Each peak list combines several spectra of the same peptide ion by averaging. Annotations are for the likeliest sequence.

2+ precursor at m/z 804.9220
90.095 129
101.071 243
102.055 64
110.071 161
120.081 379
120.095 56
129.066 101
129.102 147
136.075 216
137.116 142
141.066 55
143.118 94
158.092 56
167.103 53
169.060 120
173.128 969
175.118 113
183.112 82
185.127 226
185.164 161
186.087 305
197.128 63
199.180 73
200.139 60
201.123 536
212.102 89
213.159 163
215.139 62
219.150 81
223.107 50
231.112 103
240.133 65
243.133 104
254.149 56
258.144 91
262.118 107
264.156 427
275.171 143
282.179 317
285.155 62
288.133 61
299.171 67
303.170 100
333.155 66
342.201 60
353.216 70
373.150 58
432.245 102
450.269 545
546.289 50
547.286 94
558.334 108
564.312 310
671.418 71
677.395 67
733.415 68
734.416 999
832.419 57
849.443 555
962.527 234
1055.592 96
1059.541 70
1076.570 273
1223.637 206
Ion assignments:
185.127: y1 +R(+10.01)
282.179: y2 +P
353.216: y3 +A
450.269: y4 +P
564.312: y5 +N
677.395: y6 +I
734.416: y7 +G
849.443: y8 +D
962.527: y9 +L
1076.570: y10 +N
1223.637: y11 +F
201.123: b2 +SL
258.144: b3 +G
547.286: y5-NH3
832.419: y8-NH3
1059.541: y10-NH3
183.112: b2-H2O
240.133: b3-H2O
173.128: a2
158.092: internal GQ-CO
186.087: internal GQ
212.102: internal NP
262.118: internal FN
285.155: internal GIN
299.171: internal LGQ
333.155: internal GQF
101.071: imm Q
120.081: imm F
Rank 1: SLGQFNLDGINPAPR(+10.01)
Probability correct: 0.99
Other contenders: none
PTMs: a heavy SILAC label on R15 | Chemical formula: C64[13C]6H111N17[15N]4O22 | Monoisotopic mass: 1607.8295 Da | Source protein: Chaperone protein DnaK (dnaK, P0A6Y8) | Order not fixed by the main ion series: S1-L2

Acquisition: The sample was obtained from Escherichia coli. Fragmentation mode: HCD.